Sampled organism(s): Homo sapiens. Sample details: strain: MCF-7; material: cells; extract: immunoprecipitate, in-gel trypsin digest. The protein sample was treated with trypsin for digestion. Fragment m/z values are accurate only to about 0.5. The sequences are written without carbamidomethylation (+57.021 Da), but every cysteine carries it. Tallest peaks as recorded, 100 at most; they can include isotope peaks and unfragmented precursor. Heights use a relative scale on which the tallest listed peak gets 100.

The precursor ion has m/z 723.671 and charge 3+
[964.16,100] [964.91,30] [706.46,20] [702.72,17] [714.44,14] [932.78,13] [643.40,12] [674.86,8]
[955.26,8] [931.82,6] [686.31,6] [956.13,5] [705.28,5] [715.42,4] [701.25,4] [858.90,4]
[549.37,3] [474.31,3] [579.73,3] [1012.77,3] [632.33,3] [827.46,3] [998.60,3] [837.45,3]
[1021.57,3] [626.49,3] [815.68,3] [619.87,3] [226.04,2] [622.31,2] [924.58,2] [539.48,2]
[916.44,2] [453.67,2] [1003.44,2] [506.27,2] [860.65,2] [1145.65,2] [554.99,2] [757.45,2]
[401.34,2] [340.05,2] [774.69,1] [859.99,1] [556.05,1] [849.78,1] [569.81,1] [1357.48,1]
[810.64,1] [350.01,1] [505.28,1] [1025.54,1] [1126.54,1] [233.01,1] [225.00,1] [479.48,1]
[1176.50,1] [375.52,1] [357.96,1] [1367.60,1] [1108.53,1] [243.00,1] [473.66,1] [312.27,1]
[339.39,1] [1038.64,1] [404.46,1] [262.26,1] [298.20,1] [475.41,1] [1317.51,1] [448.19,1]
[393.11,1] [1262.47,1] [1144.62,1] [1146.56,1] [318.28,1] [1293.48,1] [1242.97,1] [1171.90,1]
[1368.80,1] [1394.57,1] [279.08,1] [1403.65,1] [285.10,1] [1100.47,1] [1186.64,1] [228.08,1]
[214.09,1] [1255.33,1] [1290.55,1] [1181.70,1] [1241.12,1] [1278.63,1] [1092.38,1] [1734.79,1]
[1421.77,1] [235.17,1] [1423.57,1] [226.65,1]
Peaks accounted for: b2-NH3 226.04; b10++ 579.73; y12++ 619.87; y18+++ 643.40; b13-H2O++ 701.25; y15++ 815.68; y8 837.45; y16++ 858.90; y9 924.58; y18++ 964.16
Best candidate: NKPLSDM(+15.99)ELNSSSEDSKGSK (99%)
Mods: oxidation on M7
Chemical formula: C86H145N25O38S
Matched intensity: 37%
Cleavages seen: 7 of 19
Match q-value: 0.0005
Protein match: Zinc finger protein 609 (ZNF609, O15014)
Species: Homo sapiens
Measured neutral mass: 2167.991 Da